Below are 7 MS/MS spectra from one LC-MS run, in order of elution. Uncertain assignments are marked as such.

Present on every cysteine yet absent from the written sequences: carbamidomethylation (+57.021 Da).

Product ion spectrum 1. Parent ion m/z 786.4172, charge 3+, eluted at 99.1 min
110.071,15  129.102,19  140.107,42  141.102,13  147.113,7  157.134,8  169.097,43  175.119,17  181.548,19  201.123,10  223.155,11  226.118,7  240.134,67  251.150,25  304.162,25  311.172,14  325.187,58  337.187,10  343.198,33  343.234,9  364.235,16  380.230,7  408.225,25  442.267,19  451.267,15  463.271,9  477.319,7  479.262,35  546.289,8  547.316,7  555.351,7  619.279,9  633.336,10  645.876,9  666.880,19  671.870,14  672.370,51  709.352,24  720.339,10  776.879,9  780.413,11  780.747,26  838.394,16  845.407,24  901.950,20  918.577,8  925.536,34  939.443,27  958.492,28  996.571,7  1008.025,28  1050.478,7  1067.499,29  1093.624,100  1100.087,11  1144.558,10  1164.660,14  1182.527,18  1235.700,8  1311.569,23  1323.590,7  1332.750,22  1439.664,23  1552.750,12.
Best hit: GTK(prop)VILHLKEDQTEYLEER
Posterior probability: 90%
Other contenders: none found
Calculated monoisotopic mass: 2356.2274 Da | Order not fixed by the main ion series: G1-T2, L16-E17
Identified fragments:
110.071,15 [immonium H]  129.102,19 [?]  140.107,42 [?]  141.102,13 [?]  147.113,7 [?]  157.134,8 [?]  169.097,43 [?]  175.119,17 [y1]  181.548,19 [?]  201.123,10 [?]  223.155,11 [int LH-CO]  226.118,7 [?]  240.134,67 [?]  251.150,25 [int LH]  304.162,25 [y2]  311.172,14 [?]  325.187,58 [b3-H2O]  337.187,10 [?]  343.198,33 [b3]  343.234,9 [?]  364.235,16 [int ILH]  380.230,7 [?]  408.225,25 [?]  442.267,19 [b4]  451.267,15 [?]  463.271,9 [?]  477.319,7 [int ILHL]  479.262,35 [?]  546.289,8 [y4]  547.316,7 [?]  555.351,7 [b5]  619.279,9 [?]  633.336,10 [?]  645.876,9 [b11(2+)]  666.880,19 [?]  671.870,14 [?]  672.370,51 [?]  709.352,24 [y5]  720.339,10 [y11(2+)]  776.879,9 [y12(2+)]  780.413,11 [precursor-H2O(3+)]  780.747,26 [precursor-NH3(3+)]  838.394,16 [y6]  845.407,24 [y13(2+)]  901.950,20 [y14(2+)]  918.577,8 [b8]  925.536,34 [?]  939.443,27 [y7]  958.492,28 [y15(2+)]  996.571,7 [?]  1008.025,28 [y16(2+)]  1050.478,7 [y8-NH3]  1067.499,29 [y8]  1093.624,100 [?]  1100.087,11 [y17(2+)]  1144.558,10 [?]  1164.660,14 [?]  1182.527,18 [y9]  1235.700,8 [?]  1311.569,23 [y10]  1323.590,7 [?]  1332.750,22 [?]  1439.664,23 [y11]  1552.750,12 [y12].

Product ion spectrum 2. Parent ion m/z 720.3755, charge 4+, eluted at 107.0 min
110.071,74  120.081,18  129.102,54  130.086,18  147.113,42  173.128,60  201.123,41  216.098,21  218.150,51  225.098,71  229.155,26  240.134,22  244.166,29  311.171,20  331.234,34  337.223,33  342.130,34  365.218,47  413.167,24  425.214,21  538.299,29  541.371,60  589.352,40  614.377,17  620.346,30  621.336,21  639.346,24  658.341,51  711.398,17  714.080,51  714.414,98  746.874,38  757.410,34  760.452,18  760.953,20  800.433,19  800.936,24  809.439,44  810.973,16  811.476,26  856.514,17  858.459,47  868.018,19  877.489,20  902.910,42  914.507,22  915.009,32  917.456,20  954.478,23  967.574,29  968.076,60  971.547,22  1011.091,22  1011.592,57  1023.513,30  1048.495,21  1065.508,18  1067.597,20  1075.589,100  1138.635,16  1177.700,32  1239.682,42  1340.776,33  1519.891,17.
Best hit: KN(deam)HEEEVKGLQAQIASSGLTVEVDAPK
Posterior probability: 70%
Other contenders: KNHEEEVKGLQAQ(deam)IASSGLTVEVDAPK, probability 10%; KNHEEEVKGLQ(deam)AQIASSGLTVEVDAPK, probability 10%
Identified fragments (top candidate):
110.071,74 [immonium H]  120.081,18 [?]  129.102,54 [y1-H2O]  130.086,18 [y1-NH3]  147.113,42 [y1]  173.128,60 [?]  201.123,41 [?]  216.098,21 [?]  218.150,51 [?]  225.098,71 [?]  229.155,26 [?]  240.134,22 [?]  244.166,29 [y2]  311.171,20 [?]  331.234,34 [?]  337.223,33 [?]  342.130,34 [?]  365.218,47 [?]  413.167,24 [?]  425.214,21 [?]  538.299,29 [?]  541.371,60 [?]  589.352,40 [?]  614.377,17 [?]  620.346,30 [?]  621.336,21 [?]  639.346,24 [?]  658.341,51 [y6]  711.398,17 [?]  714.080,51 [?]  714.414,98 [?]  746.874,38 [b13(2+)]  757.410,34 [y7]  760.452,18 [?]  760.953,20 [?]  800.433,19 [?]  800.936,24 [?]  809.439,44 [?]  810.973,16 [?]  811.476,26 [?]  856.514,17 [?]  858.459,47 [y8]  868.018,19 [?]  877.489,20 [?]  902.910,42 [?]  914.507,22 [?]  915.009,32 [?]  917.456,20 [?]  954.478,23 [b18(2+)]  967.574,29 [?]  968.076,60 [?]  971.547,22 [y9]  1011.091,22 [?]  1011.592,57 [?]  1023.513,30 [?]  1048.495,21 [?]  1065.508,18 [?]  1067.597,20 [?]  1075.589,100 [?]  1138.635,16 [?]  1177.700,32 [?]  1239.682,42 [?]  1340.776,33 [?]  1519.891,17 [?].

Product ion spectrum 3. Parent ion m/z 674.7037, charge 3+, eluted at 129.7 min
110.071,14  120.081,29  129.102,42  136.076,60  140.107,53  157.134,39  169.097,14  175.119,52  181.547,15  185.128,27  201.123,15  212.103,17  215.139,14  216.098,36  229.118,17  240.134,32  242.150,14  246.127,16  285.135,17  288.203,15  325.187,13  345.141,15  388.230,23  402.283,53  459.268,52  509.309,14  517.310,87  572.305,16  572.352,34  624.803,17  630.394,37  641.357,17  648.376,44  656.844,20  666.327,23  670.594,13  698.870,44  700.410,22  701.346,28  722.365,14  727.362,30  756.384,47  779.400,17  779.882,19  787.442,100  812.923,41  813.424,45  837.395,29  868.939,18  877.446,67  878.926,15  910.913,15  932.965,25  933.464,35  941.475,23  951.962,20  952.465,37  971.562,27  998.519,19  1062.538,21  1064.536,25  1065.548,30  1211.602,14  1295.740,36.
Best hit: ALSTDPAAPNLK(prop)SQLAAAAR
Posterior probability: 40%
Other contenders: another sequence or form, probability 60%
Identified fragments:
110.071,14 [?]  120.081,29 [?]  129.102,42 [?]  136.076,60 [?]  140.107,53 [?]  157.134,39 [a2]  169.097,14 [?]  175.119,52 [y1]  181.547,15 [?]  185.128,27 [b2]  201.123,15 [?]  212.103,17 [?]  215.139,14 [?]  216.098,36 [?]  229.118,17 [?]  240.134,32 [int PAA]  242.150,14 [?]  246.127,16 [?]  285.135,17 [?]  288.203,15 [?]  325.187,13 [int PNL]  345.141,15 [?]  388.230,23 [y4]  402.283,53 [?]  459.268,52 [y5]  509.309,14 [int PNLK(prop)]  517.310,87 [?]  572.305,16 [?]  572.352,34 [y6]  624.803,17 [?]  630.394,37 [?]  641.357,17 [?]  648.376,44 [y12(2+)]  656.844,20 [?]  666.327,23 [?]  670.594,13 [?]  698.870,44 [?]  700.410,22 [y7]  701.346,28 [?]  722.365,14 [?]  727.362,30 [b8]  756.384,47 [?]  779.400,17 [?]  779.882,19 [?]  787.442,100 [y8]  812.923,41 [?]  813.424,45 [?]  837.395,29 [?]  868.939,18 [?]  877.446,67 [?]  878.926,15 [?]  910.913,15 [?]  932.965,25 [?]  933.464,35 [?]  941.475,23 [?]  951.962,20 [?]  952.465,37 [?]  971.562,27 [y9]  998.519,19 [?]  1062.538,21 [?]  1064.536,25 [?]  1065.548,30 [?]  1211.602,14 [?]  1295.740,36 [y12].

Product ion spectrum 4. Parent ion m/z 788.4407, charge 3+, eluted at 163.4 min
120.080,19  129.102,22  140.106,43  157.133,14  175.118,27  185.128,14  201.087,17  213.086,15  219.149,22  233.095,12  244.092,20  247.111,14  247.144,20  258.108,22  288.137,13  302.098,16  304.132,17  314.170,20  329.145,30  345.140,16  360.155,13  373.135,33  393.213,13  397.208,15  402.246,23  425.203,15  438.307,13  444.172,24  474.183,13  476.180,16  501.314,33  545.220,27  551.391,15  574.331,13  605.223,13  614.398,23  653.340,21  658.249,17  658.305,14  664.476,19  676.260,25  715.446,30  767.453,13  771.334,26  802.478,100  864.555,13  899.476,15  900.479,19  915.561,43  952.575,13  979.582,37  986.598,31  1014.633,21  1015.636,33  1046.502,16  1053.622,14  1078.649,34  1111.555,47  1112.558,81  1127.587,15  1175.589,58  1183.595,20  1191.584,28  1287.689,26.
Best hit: FVIKPIDK(prop)K(prop)APDFVFYAPR
Posterior probability: 25%
Other contenders: FVIK(prop)PIDKK(prop)APDFVFYAPR, probability 5%; FVIK(prop)PIDK(prop)KAPDFVFYAPR, probability 5%; another sequence or form, probability 65%
Identified fragments (top candidate):
120.080,19 [immonium F]  129.102,22 [?]  140.106,43 [?]  157.133,14 [?]  175.118,27 [y1]  185.128,14 [?]  201.087,17 [?]  213.086,15 [?]  219.149,22 [a2]  233.095,12 [?]  244.092,20 [?]  247.111,14 [?]  247.144,20 [b2]  258.108,22 [?]  288.137,13 [?]  302.098,16 [?]  304.132,17 [?]  314.170,20 [?]  329.145,30 [?]  345.140,16 [?]  360.155,13 [?]  373.135,33 [?]  393.213,13 [?]  397.208,15 [?]  402.246,23 [?]  425.203,15 [?]  438.307,13 [?]  444.172,24 [?]  474.183,13 [?]  476.180,16 [?]  501.314,33 [?]  545.220,27 [?]  551.391,15 [?]  574.331,13 [?]  605.223,13 [?]  614.398,23 [?]  653.340,21 [y5]  658.249,17 [?]  658.305,14 [?]  664.476,19 [?]  676.260,25 [?]  715.446,30 [?]  767.453,13 [?]  771.334,26 [?]  802.478,100 [?]  864.555,13 [?]  899.476,15 [y7]  900.479,19 [?]  915.561,43 [?]  952.575,13 [?]  979.582,37 [?]  986.598,31 [?]  1014.633,21 [?]  1015.636,33 [?]  1046.502,16 [?]  1053.622,14 [?]  1078.649,34 [?]  1111.555,47 [y9]  1112.558,81 [?]  1127.587,15 [?]  1175.589,58 [?]  1183.595,20 [?]  1191.584,28 [?]  1287.689,26 [?].

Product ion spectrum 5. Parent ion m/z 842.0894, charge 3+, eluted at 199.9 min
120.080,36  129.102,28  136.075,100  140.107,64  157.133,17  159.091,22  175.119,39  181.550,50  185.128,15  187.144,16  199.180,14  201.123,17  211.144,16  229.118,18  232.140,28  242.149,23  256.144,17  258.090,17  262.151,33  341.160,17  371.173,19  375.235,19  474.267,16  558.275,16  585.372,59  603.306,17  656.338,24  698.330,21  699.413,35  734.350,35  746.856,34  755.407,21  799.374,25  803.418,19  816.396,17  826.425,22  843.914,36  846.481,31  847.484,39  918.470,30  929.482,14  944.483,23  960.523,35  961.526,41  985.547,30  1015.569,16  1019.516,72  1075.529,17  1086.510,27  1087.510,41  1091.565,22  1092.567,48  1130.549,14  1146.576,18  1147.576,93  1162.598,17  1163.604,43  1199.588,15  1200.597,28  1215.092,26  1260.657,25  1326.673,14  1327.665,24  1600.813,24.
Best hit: K(prop)GWEVVESDLYAMNFNPIISR
Posterior probability: 65%
Other contenders: (prop)-KGWEVVESDLYAMNFNPIISR, probability 20%; another sequence or form, probability 15%
Identified fragments (top candidate):
120.080,36 [immonium F]  129.102,28 [?]  136.075,100 [immonium Y]  140.107,64 [?]  157.133,17 [a1]  159.091,22 [immonium W]  175.119,39 [y1]  181.550,50 [?]  185.128,15 [?]  187.144,16 [?]  199.180,14 [?]  201.123,17 [?]  211.144,16 [?]  229.118,18 [?]  232.140,28 [?]  242.149,23 [b2]  256.144,17 [?]  258.090,17 [?]  262.151,33 [y2]  341.160,17 [?]  371.173,19 [?]  375.235,19 [y3]  474.267,16 [?]  558.275,16 [?]  585.372,59 [y5]  603.306,17 [?]  656.338,24 [b5]  698.330,21 [?]  699.413,35 [y6]  734.350,35 [?]  746.856,34 [?]  755.407,21 [b6]  799.374,25 [?]  803.418,19 [?]  816.396,17 [?]  826.425,22 [?]  843.914,36 [?]  846.481,31 [y7]  847.484,39 [?]  918.470,30 [?]  929.482,14 [?]  944.483,23 [?]  960.523,35 [y8]  961.526,41 [y8 13C]  985.547,30 [?]  1015.569,16 [?]  1019.516,72 [?]  1075.529,17 [?]  1086.510,27 [b9]  1087.510,41 [?]  1091.565,22 [y9]  1092.567,48 [?]  1130.549,14 [?]  1146.576,18 [?]  1147.576,93 [?]  1162.598,17 [y10]  1163.604,43 [?]  1199.588,15 [b10]  1200.597,28 [?]  1215.092,26 [?]  1260.657,25 [?]  1326.673,14 [?]  1327.665,24 [?]  1600.813,24 [?].

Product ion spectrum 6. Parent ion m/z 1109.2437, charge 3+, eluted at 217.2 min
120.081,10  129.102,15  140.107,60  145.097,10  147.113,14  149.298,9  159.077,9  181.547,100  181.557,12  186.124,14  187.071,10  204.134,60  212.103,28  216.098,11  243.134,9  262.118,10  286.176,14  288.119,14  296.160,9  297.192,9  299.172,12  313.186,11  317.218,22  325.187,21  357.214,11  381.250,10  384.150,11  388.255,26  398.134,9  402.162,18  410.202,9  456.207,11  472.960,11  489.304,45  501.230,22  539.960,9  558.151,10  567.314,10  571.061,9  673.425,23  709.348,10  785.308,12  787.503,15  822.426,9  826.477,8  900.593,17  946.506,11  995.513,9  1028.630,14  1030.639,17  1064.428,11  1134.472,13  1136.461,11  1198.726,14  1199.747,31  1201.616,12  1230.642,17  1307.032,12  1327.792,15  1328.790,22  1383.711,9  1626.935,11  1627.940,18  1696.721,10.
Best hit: DATNVGDEGGFAPNILENK(prop)EGLELLK(prop)TAIGK
Posterior probability: 40%
Other contenders: another sequence or form, probability 60%
Identified fragments:
120.081,10 [immonium F]  129.102,15 [y1-H2O]  140.107,60 [?]  145.097,10 [?]  147.113,14 [y1]  149.298,9 [?]  159.077,9 [a2]  181.547,100 [?]  181.557,12 [?]  186.124,14 [y2-H2O]  187.071,10 [b2]  204.134,60 [y2]  212.103,28 [?]  216.098,11 [?]  243.134,9 [?]  262.118,10 [int GGF]  286.176,14 [int TAI]  288.119,14 [b3]  296.160,9 [?]  297.192,9 [?]  299.172,12 [?]  313.186,11 [?]  317.218,22 [y3]  325.187,21 [int PNI]  357.214,11 [int K(prop)TA]  381.250,10 [?]  384.150,11 [b4-H2O]  388.255,26 [y4]  398.134,9 [?]  402.162,18 [b4]  410.202,9 [?]  456.207,11 [?]  472.960,11 [?]  489.304,45 [y5]  501.230,22 [b5]  539.960,9 [?]  558.151,10 [?]  567.314,10 [int PNILE]  571.061,9 [?]  673.425,23 [y6]  709.348,10 [?]  785.308,12 [?]  787.503,15 [?]  822.426,9 [?]  826.477,8 [?]  900.593,17 [?]  946.506,11 [?]  995.513,9 [?]  1028.630,14 [y9]  1030.639,17 [?]  1064.428,11 [?]  1134.472,13 [b12]  1136.461,11 [?]  1198.726,14 [?]  1199.747,31 [?]  1201.616,12 [?]  1230.642,17 [?]  1307.032,12 [?]  1327.792,15 [y12]  1328.790,22 [y12 13C]  1383.711,9 [?]  1626.935,11 [?]  1627.940,18 [?]  1696.721,10 [?].

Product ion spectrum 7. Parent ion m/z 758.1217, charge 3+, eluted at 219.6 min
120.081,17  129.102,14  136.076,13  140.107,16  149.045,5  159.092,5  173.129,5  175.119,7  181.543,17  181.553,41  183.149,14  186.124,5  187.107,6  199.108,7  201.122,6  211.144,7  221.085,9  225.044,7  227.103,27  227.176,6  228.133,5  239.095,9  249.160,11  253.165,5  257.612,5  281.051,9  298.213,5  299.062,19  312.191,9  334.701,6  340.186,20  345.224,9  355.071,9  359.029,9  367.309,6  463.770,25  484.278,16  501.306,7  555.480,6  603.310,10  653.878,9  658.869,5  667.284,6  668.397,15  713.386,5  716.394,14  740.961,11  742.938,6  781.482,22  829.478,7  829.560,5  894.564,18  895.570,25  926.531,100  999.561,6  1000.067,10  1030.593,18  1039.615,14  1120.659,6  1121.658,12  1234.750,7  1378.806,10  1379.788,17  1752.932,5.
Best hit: K(prop)LGEK(prop)ILPEIIPILEEGLR
Posterior probability: 80%
Other contenders: another sequence or form, probability 20%
Identified fragments:
120.081,17 [?]  129.102,14 [?]  136.076,13 [?]  140.107,16 [?]  149.045,5 [?]  159.092,5 [?]  173.129,5 [?]  175.119,7 [y1]  181.543,17 [?]  181.553,41 [?]  183.149,14 [?]  186.124,5 [?]  187.107,6 [?]  199.108,7 [?]  201.122,6 [?]  211.144,7 [?]  221.085,9 [?]  225.044,7 [?]  227.103,27 [?]  227.176,6 [?]  228.133,5 [?]  239.095,9 [?]  249.160,11 [?]  253.165,5 [?]  257.612,5 [?]  281.051,9 [?]  298.213,5 [b2]  299.062,19 [?]  312.191,9 [?]  334.701,6 [b5(2+)]  340.186,20 [int LPE]  345.224,9 [y3]  355.071,9 [?]  359.029,9 [?]  367.309,6 [?]  463.770,25 [y8(2+)]  484.278,16 [b4]  501.306,7 [?]  555.480,6 [?]  603.310,10 [y5]  653.878,9 [?]  658.869,5 [?]  667.284,6 [?]  668.397,15 [b5]  713.386,5 [?]  716.394,14 [y6]  740.961,11 [?]  742.938,6 [?]  781.482,22 [b6]  829.478,7 [y7]  829.560,5 [?]  894.564,18 [b7]  895.570,25 [?]  926.531,100 [y8]  999.561,6 [?]  1000.067,10 [?]  1030.593,18 [?]  1039.615,14 [y9]  1120.659,6 [b9]  1121.658,12 [?]  1234.750,7 [?]  1378.806,10 [y12]  1379.788,17 [?]  1752.932,5 [?].

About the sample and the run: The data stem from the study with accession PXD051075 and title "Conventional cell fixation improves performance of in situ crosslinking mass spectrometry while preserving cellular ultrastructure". Species in the dataset: Escherichia coli and Homo sapiens. Experimental condition: strain: A549; material: cells; treatment: no fixation; dose: 1 mM labeling reagent; time: 30 min labeling; medium: Ham's F-12K with 10% FBS. Digested with trypsin. How were the spectra acquired? On Orbitrap Eclipse, using HCD.